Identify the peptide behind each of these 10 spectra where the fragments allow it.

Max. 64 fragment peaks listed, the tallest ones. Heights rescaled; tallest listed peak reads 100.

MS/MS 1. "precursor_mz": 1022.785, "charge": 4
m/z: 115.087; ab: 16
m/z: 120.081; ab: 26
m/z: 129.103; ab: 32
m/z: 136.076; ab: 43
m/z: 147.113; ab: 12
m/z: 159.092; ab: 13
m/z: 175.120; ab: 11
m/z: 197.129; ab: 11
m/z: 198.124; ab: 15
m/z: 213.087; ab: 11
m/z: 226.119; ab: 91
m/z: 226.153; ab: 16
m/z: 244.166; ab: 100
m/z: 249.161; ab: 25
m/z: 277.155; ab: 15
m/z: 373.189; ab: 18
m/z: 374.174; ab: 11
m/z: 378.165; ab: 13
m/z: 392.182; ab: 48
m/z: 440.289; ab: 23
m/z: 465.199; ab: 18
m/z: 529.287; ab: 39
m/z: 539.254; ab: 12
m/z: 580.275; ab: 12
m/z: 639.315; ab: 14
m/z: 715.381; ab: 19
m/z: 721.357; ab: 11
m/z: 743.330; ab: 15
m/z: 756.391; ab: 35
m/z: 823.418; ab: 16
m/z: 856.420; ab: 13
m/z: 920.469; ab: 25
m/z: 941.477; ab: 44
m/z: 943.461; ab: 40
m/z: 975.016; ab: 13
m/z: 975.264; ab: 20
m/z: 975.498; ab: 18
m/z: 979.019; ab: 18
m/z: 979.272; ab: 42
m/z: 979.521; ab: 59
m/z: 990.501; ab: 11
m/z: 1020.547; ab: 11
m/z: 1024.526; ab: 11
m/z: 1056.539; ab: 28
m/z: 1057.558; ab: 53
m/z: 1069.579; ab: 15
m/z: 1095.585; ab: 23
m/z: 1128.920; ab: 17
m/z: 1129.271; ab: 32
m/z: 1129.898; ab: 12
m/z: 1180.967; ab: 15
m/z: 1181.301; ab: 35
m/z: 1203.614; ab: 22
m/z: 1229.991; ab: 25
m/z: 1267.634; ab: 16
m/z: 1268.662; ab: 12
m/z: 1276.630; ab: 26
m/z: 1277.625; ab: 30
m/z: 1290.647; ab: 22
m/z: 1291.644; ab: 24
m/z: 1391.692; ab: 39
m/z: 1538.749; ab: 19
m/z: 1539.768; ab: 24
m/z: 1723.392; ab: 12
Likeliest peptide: SSPQFGVTLLTYELLQRWFYIDFGGVKPMGSEPVPK at M+1 (prob. 0.90)
Molecular formula: C193H288N44O52S; Backbone bonds with an ion: 11 of 35; Neutral mass: 4087.111 Da (M+1 peak)
Ions assigned: 147.113 -> y1, 244.166 -> y2, 440.289 -> y4, 941.477 -> y9, 1069.579 -> y10, 715.381 -> y14++, 1057.558 -> y27+++, 1128.920 -> y29+++, 1180.967 -> y31+++, 1229.991 -> y32+++, 979.019 -> y34++++, 129.103 -> y1-H2O, 975.498 -> y18-H2O++, 1267.634 -> y22-NH3++, 1277.625 -> b12-NH3, 373.189 -> int. PQF, 392.182 -> int. YID, 539.254 -> int. FYID, 120.081 -> imm(F), 136.076 -> imm(Y), 159.092 -> imm(W), 979.272 -> y34++++ M+1, 979.521 -> y34++++ M+2, 1181.301 -> y31+++ M+1

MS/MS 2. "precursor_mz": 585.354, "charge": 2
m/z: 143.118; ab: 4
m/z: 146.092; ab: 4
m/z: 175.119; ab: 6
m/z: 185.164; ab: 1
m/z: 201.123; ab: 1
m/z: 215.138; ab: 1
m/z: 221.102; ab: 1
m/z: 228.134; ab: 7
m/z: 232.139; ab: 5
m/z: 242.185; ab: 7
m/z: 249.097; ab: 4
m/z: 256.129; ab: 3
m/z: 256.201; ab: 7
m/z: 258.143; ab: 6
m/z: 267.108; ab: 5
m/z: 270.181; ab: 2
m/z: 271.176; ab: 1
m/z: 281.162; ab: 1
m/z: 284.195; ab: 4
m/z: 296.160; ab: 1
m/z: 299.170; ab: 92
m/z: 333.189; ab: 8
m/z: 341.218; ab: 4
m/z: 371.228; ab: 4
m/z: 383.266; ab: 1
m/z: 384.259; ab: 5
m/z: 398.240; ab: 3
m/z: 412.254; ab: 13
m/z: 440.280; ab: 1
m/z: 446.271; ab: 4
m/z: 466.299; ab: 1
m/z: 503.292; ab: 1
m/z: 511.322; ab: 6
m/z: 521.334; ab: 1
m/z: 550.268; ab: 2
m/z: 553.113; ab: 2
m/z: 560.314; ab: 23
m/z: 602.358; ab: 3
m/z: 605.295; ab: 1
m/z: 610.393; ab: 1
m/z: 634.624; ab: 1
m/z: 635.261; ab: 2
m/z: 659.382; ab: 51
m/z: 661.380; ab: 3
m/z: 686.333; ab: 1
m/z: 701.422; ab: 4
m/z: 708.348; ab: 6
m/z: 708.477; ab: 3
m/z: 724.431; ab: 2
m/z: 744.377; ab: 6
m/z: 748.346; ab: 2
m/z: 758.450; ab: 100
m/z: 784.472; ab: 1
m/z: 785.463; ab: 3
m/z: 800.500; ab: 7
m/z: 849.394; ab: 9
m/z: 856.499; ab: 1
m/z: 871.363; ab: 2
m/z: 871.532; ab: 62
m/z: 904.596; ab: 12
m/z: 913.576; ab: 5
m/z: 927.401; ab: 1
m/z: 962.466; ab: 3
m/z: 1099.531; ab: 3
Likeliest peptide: [+42.0106]-AGKIVVNLTGR (prob. 0.99)
Molecular formula: C51H92N16O15; Backbone bonds with an ion: 8 of 10; Neutral mass: 1168.693 Da
Ions assigned: 175.119 -> y1, 232.139 -> y2, 333.189 -> y3, 446.271 -> y4, 560.314 -> y5, 659.382 -> y6, 758.450 -> y7, 871.532 -> y8, 299.170 -> b3, 412.254 -> b4, 511.322 -> b5, 610.393 -> b6, 724.431 -> b7, 281.162 -> b3-H2O, 271.176 -> a3, 384.259 -> a4, 215.138 -> int. LT, 228.134 -> int. NL, 242.185 -> int. KI

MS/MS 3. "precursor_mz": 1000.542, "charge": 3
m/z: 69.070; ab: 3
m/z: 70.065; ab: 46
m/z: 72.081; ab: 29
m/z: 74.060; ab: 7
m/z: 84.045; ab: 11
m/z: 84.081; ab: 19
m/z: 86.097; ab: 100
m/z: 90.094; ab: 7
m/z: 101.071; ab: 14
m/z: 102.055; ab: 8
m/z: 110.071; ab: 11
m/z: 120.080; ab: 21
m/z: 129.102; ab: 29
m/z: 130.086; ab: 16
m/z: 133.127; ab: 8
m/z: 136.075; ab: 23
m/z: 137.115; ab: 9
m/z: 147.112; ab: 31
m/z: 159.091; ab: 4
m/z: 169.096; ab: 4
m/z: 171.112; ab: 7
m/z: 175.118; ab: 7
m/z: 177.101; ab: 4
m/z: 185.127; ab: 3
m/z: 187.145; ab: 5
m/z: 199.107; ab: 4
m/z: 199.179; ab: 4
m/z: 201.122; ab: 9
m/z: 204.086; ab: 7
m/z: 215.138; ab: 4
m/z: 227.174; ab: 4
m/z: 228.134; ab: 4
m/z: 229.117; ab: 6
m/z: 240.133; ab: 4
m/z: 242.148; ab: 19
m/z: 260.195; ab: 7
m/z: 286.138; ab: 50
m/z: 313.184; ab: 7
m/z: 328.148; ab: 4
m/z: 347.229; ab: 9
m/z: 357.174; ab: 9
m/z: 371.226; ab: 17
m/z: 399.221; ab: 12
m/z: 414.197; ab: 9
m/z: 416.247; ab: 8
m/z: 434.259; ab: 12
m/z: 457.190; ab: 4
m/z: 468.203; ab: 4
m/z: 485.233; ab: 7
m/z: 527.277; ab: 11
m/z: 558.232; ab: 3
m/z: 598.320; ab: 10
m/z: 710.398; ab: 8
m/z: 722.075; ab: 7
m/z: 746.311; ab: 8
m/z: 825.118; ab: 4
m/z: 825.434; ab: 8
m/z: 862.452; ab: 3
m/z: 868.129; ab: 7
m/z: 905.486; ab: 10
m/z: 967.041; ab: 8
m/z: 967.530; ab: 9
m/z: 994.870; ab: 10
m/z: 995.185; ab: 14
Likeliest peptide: IGDLQAFQGHGAGNLAGLKGRLDYLSSLK (prob. 0.90)
Molecular formula: C133H215N39O40; Backbone bonds with an ion: 12 of 28; Neutral mass: 2998.604 Da
Ions assigned: 147.112 -> y1, 74.060 -> y1++, 260.195 -> y2, 347.229 -> y3, 434.259 -> y4, 710.398 -> y6, 825.434 -> y7, 967.041 -> y19++, 905.486 -> y26+++, 171.112 -> b2, 286.138 -> b3, 399.221 -> b4, 527.277 -> b5, 598.320 -> b6, 129.102 -> y1-H2O, 130.086 -> y1-NH3, 416.247 -> y4-H2O, 371.226 -> a4, 994.870 -> precursor-NH3+++, 185.127 -> int. LA, 201.122 -> int. LS, 228.134 -> int. NL, 229.117 -> int. DL, 242.148 -> int. LQ, 313.184 -> int. LQA, 357.174 -> int. DLQ, 414.197 -> int. GDLQ, 84.045 -> imm(Q-NH3), 84.081 -> imm(K-NH3), 86.097 -> imm(L/I), 101.071 -> imm(Q), 110.071 -> imm(H), 120.080 -> imm(F), 136.075 -> imm(Y)

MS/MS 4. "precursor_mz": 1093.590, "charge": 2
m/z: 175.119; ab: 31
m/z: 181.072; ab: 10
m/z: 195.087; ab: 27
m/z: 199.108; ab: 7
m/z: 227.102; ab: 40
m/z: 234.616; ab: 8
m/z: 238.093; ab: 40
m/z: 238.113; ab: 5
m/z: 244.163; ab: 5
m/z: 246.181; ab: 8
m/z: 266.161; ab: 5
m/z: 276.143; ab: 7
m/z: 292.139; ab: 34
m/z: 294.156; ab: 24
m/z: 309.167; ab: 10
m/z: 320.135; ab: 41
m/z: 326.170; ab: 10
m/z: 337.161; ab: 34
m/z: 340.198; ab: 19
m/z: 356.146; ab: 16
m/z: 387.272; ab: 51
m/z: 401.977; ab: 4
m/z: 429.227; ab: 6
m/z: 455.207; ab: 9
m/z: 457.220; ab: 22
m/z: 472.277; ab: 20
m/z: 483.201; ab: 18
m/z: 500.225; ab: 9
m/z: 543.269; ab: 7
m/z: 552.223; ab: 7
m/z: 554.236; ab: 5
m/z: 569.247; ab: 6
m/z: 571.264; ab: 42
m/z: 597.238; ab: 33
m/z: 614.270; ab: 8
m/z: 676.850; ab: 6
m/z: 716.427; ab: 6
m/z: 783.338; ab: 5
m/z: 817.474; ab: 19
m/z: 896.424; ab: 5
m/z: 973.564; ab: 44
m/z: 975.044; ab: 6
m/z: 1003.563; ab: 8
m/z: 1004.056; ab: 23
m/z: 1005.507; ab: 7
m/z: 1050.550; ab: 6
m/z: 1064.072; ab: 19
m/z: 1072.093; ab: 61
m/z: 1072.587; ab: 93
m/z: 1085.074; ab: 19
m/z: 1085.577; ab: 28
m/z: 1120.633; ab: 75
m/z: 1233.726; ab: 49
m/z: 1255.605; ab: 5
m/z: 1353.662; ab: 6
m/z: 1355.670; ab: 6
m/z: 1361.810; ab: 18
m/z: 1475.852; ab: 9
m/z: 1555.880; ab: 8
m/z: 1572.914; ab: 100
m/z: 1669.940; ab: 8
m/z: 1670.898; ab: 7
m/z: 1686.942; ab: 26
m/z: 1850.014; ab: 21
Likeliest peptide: [+43.0058]-HGVYNPNKIFGVTTLDIVR (prob. 0.99)
Molecular formula: C99H156N28O28; Backbone bonds with an ion: 14 of 18; Neutral mass: 2185.165 Da
Ions assigned: 175.119 -> y1, 387.272 -> y3, 716.427 -> y6, 817.474 -> y7, 973.564 -> y9, 1120.633 -> y10, 1233.726 -> y11, 1361.810 -> y12, 1475.852 -> y13, 1572.914 -> y14, 1686.942 -> y15, 1850.014 -> y16, 975.044 -> y17++, 1003.563 -> y18++, 181.072 -> b1, 238.093 -> b2, 337.161 -> b3, 500.225 -> b4, 614.270 -> b5, 1555.880 -> y14-NH3, 1669.940 -> y15-NH3, 597.238 -> b5-NH3, 309.167 -> a3, 1085.074 -> precursor-NH3++, 340.198 -> int. PNK, 1085.577 -> precursor-NH3++ M+1

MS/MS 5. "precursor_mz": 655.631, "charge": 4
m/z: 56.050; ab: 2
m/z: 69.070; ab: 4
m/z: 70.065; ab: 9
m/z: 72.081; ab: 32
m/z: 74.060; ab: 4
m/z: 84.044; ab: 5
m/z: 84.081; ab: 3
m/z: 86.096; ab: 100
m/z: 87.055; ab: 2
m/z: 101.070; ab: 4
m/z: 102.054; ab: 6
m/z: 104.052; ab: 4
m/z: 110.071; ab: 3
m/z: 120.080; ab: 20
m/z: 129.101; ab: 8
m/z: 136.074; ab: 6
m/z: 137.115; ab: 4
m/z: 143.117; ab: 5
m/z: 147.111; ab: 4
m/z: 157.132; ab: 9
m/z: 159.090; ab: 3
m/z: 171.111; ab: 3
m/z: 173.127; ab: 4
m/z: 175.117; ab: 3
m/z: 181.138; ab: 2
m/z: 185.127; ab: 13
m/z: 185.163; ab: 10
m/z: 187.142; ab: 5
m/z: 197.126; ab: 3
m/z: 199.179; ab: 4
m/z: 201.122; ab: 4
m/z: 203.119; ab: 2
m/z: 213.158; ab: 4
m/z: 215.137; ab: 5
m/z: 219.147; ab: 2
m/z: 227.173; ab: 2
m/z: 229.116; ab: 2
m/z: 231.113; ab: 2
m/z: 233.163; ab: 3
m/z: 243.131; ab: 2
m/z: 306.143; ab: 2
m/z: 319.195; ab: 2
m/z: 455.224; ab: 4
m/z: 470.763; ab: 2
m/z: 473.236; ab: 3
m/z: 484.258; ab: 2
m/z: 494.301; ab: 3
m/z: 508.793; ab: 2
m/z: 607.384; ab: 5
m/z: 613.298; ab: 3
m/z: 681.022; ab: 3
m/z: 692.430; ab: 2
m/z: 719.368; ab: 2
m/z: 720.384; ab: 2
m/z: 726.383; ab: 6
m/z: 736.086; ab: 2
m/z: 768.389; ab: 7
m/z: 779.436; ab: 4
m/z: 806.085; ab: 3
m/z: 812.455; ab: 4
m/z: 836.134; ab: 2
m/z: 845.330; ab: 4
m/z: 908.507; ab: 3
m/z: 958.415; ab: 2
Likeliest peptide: IAVMELFRPKGESKDLLFILTAK (prob. 0.90)
Molecular formula: C122H203N29O32S; Backbone bonds with an ion: 6 of 22; Neutral mass: 2618.495 Da
Ions assigned: 147.111 -> y1, 74.060 -> y1++, 319.195 -> y3, 692.430 -> y6, 779.436 -> y20+++, 812.455 -> y21+++, 836.134 -> y22+++, 185.127 -> b2, 129.101 -> y1-H2O, 201.122 -> y2-NH3, 157.132 -> a2, 143.117 -> int. AV-CO, 171.111 -> int. AV, 187.142 -> int. LT-CO, 197.126 -> int. LT-H2O, 199.179 -> int. LL-CO, 203.119 -> int. VM-CO, 215.137 -> int. LT, 227.173 -> int. LL, 229.116 -> int. DL, 231.113 -> int. VM, 243.131 -> int. EL, 473.236 -> int. VMEL, 70.065 -> imm(P), 72.081 -> imm(V), 84.044 -> imm(E-H2O), 84.081 -> imm(K-NH3), 86.096 -> imm(L/I), 102.054 -> imm(E), 104.052 -> imm(M), 120.080 -> imm(F)

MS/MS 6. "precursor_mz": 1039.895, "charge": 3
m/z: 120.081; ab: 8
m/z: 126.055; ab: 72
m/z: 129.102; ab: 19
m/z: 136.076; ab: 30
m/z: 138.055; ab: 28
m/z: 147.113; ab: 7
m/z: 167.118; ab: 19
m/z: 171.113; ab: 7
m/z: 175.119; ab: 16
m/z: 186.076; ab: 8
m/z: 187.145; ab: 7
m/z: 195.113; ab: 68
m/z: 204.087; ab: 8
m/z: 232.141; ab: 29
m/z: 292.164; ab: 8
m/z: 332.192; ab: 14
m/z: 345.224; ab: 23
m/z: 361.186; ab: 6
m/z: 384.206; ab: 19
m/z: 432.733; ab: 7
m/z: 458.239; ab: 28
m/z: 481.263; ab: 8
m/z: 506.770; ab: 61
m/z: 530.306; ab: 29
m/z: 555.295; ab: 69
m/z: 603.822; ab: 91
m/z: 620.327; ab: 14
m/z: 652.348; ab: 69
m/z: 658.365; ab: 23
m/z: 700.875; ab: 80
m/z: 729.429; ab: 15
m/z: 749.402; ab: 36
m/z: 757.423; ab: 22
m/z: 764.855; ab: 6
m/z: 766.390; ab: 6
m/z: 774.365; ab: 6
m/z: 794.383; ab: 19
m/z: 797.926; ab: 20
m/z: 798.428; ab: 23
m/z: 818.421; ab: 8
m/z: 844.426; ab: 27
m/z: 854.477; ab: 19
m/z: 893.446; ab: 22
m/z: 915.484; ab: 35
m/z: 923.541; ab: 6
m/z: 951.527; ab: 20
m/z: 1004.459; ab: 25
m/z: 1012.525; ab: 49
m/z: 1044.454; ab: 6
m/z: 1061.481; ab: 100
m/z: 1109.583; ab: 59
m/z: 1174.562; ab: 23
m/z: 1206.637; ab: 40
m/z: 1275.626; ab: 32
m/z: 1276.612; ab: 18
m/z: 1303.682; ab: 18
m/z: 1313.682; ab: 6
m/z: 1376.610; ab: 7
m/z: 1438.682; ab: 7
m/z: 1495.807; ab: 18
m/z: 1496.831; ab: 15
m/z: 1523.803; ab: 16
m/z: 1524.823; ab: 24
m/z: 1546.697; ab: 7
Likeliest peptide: PPPSPPPPPPPPASPLPPPPPPPPPTPSSTTK (prob. 0.99)
Molecular formula: C149H225N33O40; Backbone bonds with an ion: 16 of 31; Neutral mass: 3116.663 Da
Ions assigned: 147.113 -> y1, 620.327 -> y6, 361.186 -> y7++, 818.421 -> y8, 915.484 -> y9, 458.239 -> y9++, 1012.525 -> y10, 506.770 -> y10++, 1109.583 -> y11, 555.295 -> y11++, 1206.637 -> y12, 603.822 -> y12++, 1303.682 -> y13, 652.348 -> y13++, 700.875 -> y14++, 749.402 -> y15++, 797.926 -> y16++, 854.477 -> y17++, 195.113 -> b2, 292.164 -> b3, 1313.682 -> b14, 1523.803 -> b16, 129.102 -> y1-H2O, 167.118 -> a2, 798.428 -> y16++ M+1

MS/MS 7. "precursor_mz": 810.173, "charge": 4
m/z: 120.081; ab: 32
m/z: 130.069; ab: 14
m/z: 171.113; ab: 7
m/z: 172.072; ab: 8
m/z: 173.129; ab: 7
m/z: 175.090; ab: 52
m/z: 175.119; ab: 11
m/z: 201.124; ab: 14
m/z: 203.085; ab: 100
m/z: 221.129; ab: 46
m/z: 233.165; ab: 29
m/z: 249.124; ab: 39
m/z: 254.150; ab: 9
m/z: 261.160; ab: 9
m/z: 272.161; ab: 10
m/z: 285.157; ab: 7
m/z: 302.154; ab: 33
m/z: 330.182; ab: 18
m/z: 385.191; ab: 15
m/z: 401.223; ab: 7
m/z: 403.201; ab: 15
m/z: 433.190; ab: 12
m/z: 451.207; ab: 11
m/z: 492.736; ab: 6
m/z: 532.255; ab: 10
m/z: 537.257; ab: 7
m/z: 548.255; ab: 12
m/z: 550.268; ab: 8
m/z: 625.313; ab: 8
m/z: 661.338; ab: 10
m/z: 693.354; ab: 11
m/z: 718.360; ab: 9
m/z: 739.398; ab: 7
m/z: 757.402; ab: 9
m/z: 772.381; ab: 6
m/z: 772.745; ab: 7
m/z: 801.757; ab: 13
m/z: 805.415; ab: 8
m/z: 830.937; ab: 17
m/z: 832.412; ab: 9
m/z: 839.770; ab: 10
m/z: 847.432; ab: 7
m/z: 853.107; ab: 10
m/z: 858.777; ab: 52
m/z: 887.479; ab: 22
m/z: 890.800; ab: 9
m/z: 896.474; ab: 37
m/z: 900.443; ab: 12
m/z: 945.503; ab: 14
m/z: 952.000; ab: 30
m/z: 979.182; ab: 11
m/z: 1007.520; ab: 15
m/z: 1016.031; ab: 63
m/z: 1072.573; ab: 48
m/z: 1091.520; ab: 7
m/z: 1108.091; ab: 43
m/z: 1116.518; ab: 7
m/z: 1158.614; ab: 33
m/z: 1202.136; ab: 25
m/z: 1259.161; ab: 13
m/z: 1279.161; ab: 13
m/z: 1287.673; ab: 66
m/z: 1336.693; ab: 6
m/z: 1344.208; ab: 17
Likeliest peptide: MAVTFIGNSTAIQELFKRISEQFTAMFR at M+1 (prob. 0.90)
Molecular formula: C146H230N38O41S2; Backbone bonds with an ion: 21 of 27; Neutral mass: 3236.663 Da (M+1 peak)
Ions assigned: 175.119 -> y1, 625.313 -> y5, 772.381 -> y6, 900.443 -> y7, 1116.518 -> y9, 693.354 -> y11++, 757.402 -> y12++, 830.937 -> y13++, 887.479 -> y14++, 952.000 -> y15++, 1016.031 -> y16++, 1072.573 -> y17++, 1108.091 -> y18++, 1158.614 -> y19++, 772.745 -> y19+++, 1202.136 -> y20++, 801.757 -> y20+++, 1259.161 -> y21++, 839.770 -> y21+++, 1287.673 -> y22++, 858.777 -> y22+++, 1344.208 -> y23++, 896.474 -> y23+++, 945.503 -> y24+++, 979.182 -> y25+++, 203.085 -> b2, 302.154 -> b3, 403.201 -> b4, 550.268 -> b5, 1007.520 -> y16-NH3++, 385.191 -> b4-H2O, 532.255 -> b5-H2O, 175.090 -> a2, 805.415 -> precursor-H2O++++, 171.113 -> int. AV, 172.072 -> int. GN, 173.129 -> int. VT-CO, 201.124 -> int. VT, 221.129 -> int. TF-CO, 233.165 -> int. FI-CO, 249.124 -> int. TF, 254.150 -> int. AVT-H2O, 261.160 -> int. FI, 272.161 -> int. AVT, 285.157 -> int. IGN, 120.081 -> imm(F)

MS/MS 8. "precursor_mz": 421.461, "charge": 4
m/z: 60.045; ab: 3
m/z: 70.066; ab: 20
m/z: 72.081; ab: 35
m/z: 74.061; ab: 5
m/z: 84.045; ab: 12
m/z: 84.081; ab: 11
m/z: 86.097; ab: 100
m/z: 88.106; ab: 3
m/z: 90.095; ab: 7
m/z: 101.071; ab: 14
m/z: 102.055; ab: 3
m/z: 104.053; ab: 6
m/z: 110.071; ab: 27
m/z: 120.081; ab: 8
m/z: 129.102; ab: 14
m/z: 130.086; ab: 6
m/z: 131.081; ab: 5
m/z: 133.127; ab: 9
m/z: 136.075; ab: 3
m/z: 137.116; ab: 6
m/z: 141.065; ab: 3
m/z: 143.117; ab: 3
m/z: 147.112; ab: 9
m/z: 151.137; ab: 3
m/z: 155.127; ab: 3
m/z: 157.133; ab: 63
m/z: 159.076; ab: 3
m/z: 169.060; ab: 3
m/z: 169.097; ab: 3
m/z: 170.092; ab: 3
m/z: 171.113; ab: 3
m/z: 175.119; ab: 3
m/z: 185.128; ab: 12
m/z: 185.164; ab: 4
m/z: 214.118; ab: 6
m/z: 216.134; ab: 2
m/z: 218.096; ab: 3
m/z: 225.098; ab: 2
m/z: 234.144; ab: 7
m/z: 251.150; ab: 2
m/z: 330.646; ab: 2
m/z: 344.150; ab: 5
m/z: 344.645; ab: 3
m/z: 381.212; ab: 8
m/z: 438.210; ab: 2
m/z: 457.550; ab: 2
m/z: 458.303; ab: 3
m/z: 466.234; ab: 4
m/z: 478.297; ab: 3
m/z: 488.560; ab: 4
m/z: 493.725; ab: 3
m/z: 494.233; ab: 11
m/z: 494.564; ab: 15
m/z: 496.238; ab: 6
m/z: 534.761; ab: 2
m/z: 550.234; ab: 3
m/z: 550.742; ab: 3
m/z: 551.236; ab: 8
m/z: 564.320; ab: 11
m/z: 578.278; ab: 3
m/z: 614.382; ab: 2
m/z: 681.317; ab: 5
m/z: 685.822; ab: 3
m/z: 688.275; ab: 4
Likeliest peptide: AIQGGTSHHLGQN[+0.9840]FSK (prob. 0.95)
Molecular formula: C72H111N23O24; Backbone bonds with an ion: 10 of 15; Neutral mass: 1681.815 Da
Ions assigned: 147.112 -> y1, 74.061 -> y1++, 234.144 -> y2, 381.212 -> y3, 496.238 -> y4, 681.317 -> y6, 466.234 -> y8++, 534.761 -> y9++, 578.278 -> y10++, 685.822 -> y13++, 457.550 -> y13+++, 185.128 -> b2, 129.102 -> y1-H2O, 130.086 -> y1-NH3, 216.134 -> y2-H2O, 157.133 -> a2, 131.081 -> int. GT-CO, 141.065 -> int. GT-H2O, 143.117 -> int. LG-CO, 159.076 -> int. GT, 171.113 -> int. LG, 225.098 -> int. SH, 251.150 -> int. HL, 60.045 -> imm(S), 84.045 -> imm(Q-NH3), 84.081 -> imm(K-NH3), 86.097 -> imm(L/I), 101.071 -> imm(Q), 110.071 -> imm(H), 120.081 -> imm(F)

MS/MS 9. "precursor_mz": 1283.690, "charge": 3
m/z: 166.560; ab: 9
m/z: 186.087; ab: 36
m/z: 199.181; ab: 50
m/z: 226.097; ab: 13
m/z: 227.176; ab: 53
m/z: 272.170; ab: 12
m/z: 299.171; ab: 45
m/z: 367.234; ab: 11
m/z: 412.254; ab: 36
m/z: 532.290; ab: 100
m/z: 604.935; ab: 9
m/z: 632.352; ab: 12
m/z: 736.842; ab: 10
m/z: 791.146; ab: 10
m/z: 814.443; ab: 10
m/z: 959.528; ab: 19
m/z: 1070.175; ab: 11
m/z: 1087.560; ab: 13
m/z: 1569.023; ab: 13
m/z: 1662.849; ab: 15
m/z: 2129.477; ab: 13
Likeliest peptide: LIGQIVSSITASLRFDGALN[+0.9840]VDLTEFQTNLVPYPR (prob. 0.30); alternatively LIGQIVSSITASLRFDGALNVDLTEFQ[+0.9840]TNLVPYPR (prob. 0.20); alternatively LIGQIVSSITASLRFDGALNVDLTEFQTNLVPYPR at M+1 (prob. 0.05)
Neutral mass: 3848.048 Da
Ions assigned (best match): 272.170 -> y2, 532.290 -> y4, 959.528 -> y8, 1662.849 -> y30++, 227.176 -> b2, 412.254 -> b4, 199.181 -> a2, 186.087 -> int. GQ, 299.171 -> int. IGQ

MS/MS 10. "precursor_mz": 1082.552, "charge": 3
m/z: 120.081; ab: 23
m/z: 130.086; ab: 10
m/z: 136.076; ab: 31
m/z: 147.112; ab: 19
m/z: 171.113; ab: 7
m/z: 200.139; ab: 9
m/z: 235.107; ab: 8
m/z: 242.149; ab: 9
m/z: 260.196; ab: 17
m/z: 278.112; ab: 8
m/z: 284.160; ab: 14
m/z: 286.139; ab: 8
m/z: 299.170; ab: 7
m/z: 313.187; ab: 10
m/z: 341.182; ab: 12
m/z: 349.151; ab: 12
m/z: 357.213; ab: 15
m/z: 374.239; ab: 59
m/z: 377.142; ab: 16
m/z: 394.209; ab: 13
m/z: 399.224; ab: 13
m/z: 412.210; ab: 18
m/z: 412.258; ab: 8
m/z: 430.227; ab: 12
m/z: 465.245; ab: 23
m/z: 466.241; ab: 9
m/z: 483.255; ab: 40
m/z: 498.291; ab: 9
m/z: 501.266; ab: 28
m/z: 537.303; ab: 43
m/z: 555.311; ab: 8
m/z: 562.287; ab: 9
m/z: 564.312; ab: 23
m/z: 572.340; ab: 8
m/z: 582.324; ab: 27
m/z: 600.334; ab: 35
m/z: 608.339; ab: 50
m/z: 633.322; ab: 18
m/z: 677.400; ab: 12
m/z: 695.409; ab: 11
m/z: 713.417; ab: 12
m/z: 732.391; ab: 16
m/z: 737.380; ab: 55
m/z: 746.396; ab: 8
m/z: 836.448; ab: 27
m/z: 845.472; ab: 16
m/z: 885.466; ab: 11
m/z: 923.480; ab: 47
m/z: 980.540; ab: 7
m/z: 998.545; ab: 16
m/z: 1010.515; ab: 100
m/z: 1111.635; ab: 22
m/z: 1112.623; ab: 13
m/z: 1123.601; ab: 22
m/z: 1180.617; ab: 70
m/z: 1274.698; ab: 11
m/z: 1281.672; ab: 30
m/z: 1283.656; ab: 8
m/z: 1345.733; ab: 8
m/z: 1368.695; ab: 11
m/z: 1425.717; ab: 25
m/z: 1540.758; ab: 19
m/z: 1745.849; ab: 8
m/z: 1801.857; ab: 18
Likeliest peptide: STLGAAVLN[+0.9840]GLLYAVGGFDGSTGLSSVEAYNIK (prob. 0.99)
Molecular formula: C145H229N35O49; Backbone bonds with an ion: 25 of 32; Neutral mass: 3244.634 Da
Ions assigned: 147.112 -> y1, 260.196 -> y2, 374.239 -> y3, 537.303 -> y4, 608.339 -> y5, 737.380 -> y6, 836.448 -> y7, 923.480 -> y8, 1010.515 -> y9, 1123.601 -> y10, 1180.617 -> y11, 1281.672 -> y12, 1368.695 -> y13, 1425.717 -> y14, 1540.758 -> y15, 1801.857 -> y18, 430.227 -> b5, 501.266 -> b6, 600.334 -> b7, 713.417 -> b8, 885.466 -> b10, 998.545 -> b11, 1111.635 -> b12, 1274.698 -> b13, 1345.733 -> b14, 130.086 -> y1-NH3, 357.213 -> y3-NH3, 284.160 -> b3-H2O, 341.182 -> b4-H2O, 483.255 -> b6-H2O, 582.324 -> b7-H2O, 695.409 -> b8-H2O, 980.540 -> b11-H2O, 572.340 -> a7, 171.113 -> int. LG, 235.107 -> int. YA, 242.149 -> int. LGA, 278.112 -> int. YN, 286.139 -> int. LN[+0.9840]G, 299.170 -> int. GAAV, 313.187 -> int. LGAA, 349.151 -> int. AYN, 377.142 -> int. GGFD, 399.224 -> int. AVLN[+0.9840], 120.081 -> imm(F), 136.076 -> imm(Y)

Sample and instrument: Source species: Homo sapiens. Protein cleavage by trypsin. The data were collected using HCD fragmentation.